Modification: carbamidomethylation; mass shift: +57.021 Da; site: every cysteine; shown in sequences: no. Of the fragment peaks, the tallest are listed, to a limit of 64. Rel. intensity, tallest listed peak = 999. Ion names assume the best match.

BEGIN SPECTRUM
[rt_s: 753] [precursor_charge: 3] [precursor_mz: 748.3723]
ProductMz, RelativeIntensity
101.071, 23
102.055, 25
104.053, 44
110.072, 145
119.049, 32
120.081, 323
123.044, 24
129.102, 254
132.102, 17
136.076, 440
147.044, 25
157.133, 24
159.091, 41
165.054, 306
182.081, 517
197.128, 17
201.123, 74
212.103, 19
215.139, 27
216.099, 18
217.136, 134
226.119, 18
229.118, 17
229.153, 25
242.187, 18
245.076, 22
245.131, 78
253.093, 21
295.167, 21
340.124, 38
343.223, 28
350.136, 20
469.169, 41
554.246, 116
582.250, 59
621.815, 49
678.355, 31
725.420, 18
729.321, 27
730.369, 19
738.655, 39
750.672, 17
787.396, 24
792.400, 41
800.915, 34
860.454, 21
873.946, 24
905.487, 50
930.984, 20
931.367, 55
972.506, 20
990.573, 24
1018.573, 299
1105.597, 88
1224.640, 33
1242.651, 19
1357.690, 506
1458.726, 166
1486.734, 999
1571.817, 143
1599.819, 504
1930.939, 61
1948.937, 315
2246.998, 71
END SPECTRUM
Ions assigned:
ion	m/z
y1	182.08
y2	295.17
b2	245.13
b6	792.40
b7	905.49
b8	1018.57
b9	1105.60
b10	1242.65
b11	1357.69
b12	1486.73
b13	1599.82
b14^2	873.95
b16	1948.94
b10-H2O	1224.64
b16-H2O	1930.94
a2	217.14
a8	990.57
a13	1571.82
int IS	201.12
int DL	229.12
int DE	245.08
int HD	253.09
int SHD	340.12
int FSD	350.14
int SHDE	469.17
imm. E	102.06
imm. M	104.05
imm. H	110.07
imm. F	120.08
imm. Y	136.08
Peptide matches:
1. MIIYRDLISHDELFSDIY [99%]
Elemental formula: C103H155N23O31S; Calculated mass: 2242.0980 Da; Matched intensity: 75%; Backbone bonds with an ion: 12 of 17; Protein's organism: Mus musculus; Precursor neutral mass: 2242.095 Da; Residues whose order the peaks leave open: M1-I2, I3-D6, S15-D16

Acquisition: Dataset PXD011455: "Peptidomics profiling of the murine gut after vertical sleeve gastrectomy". Organism: Mus musculus. There was no protease digestion in this experiment. Mass spectrometer used: Q Exactive.